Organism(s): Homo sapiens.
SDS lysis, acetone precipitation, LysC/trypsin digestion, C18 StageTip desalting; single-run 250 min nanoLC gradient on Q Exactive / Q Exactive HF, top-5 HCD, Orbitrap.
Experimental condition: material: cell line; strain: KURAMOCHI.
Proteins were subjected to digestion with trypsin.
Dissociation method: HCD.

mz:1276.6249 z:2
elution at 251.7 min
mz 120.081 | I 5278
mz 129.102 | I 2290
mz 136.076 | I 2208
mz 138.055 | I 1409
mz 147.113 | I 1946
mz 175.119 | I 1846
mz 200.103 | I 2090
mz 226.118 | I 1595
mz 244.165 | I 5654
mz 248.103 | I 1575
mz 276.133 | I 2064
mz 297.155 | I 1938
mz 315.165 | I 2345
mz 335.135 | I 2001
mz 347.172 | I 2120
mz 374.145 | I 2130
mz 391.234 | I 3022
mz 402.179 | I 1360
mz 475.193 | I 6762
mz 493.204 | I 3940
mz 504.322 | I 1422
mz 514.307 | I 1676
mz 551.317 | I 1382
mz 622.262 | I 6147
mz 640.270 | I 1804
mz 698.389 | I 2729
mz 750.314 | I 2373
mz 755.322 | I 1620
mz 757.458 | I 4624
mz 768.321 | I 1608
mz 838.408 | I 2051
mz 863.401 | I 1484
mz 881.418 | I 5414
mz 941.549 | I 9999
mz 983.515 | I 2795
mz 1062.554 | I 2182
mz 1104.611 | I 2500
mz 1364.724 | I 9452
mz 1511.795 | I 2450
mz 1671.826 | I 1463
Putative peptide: (+43.01)-GFSGTFQLC(+57.02)FPYYPSPGVLFPK
Estimated confidence: almost certain
Not ruled out: -
Modifications: carbamylation on the N-terminus and carbamidomethylation on C9; Theoretical neutral mass: 2551.2246 Da; Error: +4.2 ppm; Explained intensity: 78%; Protein match: Heterochromatin protein 1-binding protein 3 (HP1BP3, Q5SSJ5); Residues: 404-425; Organism: Homo sapiens
What each peak is: y(9) (941.549) | y(12) (1364.724) | b(5)-H2O (475.193) | b(6)-H2O (622.262) | y(2) (244.165) | b(8) (881.418) | imm. F (120.081) | y(7) (757.458) | b(5) (493.204) | y(3) (391.234) | y(10) (1104.611) | y(13) (1511.795) | b(7)-H2O (750.314) | y(1)-H2O (129.102) | imm. Y (136.076) | b(4)-H2O (374.145) | internal FQ (276.133) | b(3) (335.135) | y(1) (147.113) | b(6) (640.270) | internal PGVLF (514.307) | b(2) (248.103) | b(8)-H2O (863.401) | y(14) (1671.826) | y(4) (504.322) | internal PSPGVL (551.317) | internal QLC(+57.02) (402.179)